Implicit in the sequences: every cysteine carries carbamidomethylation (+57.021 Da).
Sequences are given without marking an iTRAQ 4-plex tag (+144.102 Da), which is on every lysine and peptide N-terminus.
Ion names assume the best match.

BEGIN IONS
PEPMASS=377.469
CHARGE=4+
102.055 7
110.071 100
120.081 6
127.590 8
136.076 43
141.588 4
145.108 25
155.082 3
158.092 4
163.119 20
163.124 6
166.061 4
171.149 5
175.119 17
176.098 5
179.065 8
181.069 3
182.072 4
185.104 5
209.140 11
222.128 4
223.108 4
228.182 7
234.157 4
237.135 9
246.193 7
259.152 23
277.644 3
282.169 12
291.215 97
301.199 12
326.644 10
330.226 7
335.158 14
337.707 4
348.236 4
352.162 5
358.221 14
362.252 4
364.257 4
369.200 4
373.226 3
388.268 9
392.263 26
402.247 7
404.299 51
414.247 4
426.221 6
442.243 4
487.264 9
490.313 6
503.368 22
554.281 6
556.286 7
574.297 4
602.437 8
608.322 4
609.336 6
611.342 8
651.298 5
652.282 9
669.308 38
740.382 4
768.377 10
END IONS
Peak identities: H immonium = 110.071, y1 = 291.215, y2 = 404.299, b5 = 669.308, whole tag = 145.108, y3 = 503.368, b5^2 = 335.158, b1 = 282.169, internal VH-28 = 209.140, b5-17^2 = 326.644, b6 = 768.377, internal VH = 237.135, b5-17 = 652.282, y4 = 602.437, b3 = 426.221, b4 = 554.281, internal DVH = 352.162, b2-18^2 = 176.098, b2^2 = 185.104, b5-18 = 651.298, b1^2 = 141.588, a6 = 740.382, b2 = 369.200, b4^2 = 277.644
Match: HSGQDVHVVLK, 99%
Formula: C61[13C]6H111N19[15N]2O18; Calculated mass: 1505.8558 Da; Intensity explained: 58%; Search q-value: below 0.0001; Protein: NSFL1 cofactor p47 (Nsfl1c, Q9CZ44); Protein positions: 175-185; Neutral mass: 1505.847 Da; Order not shown by the fragments: none

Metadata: In terms of species, the sample is from Mus musculus. Sample details: material: sperm; itraq mix: Cmtm4 knockout and wild type. The sample was digested using trypsin. What were the spectra measured on? Q Exactive.